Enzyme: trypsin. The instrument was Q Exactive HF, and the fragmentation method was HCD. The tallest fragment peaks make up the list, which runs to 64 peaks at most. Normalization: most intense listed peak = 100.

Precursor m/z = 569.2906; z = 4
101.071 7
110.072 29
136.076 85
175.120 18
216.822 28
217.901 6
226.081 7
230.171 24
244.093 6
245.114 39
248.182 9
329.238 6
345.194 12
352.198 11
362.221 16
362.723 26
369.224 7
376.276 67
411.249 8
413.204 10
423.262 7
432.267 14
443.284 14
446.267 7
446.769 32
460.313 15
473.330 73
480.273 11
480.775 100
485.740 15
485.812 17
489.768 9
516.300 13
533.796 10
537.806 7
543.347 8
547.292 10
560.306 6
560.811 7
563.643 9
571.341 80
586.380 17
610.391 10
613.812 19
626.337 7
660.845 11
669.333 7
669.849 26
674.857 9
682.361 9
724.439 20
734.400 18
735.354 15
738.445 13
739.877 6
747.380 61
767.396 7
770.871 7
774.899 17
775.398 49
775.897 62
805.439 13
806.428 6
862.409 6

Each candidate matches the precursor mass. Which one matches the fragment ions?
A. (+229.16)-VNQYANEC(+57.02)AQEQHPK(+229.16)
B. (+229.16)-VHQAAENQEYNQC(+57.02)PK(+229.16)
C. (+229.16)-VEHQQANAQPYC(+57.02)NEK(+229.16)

The answer is A. Count the b and y ions that match: 13 for A, 3 for B and 2 for C.

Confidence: 99%
Matched peaks: 101.07 (imm Q); 110.07 (imm H); 136.08 (imm Y); 230.17 (whole tag); 329.24 (b1); 376.28 (y1); 443.28 (b2); 473.33 (y2); 489.77 (y6-NH3++); 533.80 (y7++); 543.35 (a3); 571.34 (b3); 610.39 (y3); 613.81 (y8++); 669.33 (y9-H2O++); 734.40 (b4); 735.35 (y10++); 738.45 (y4); 770.87 (y11++); 805.44 (b5)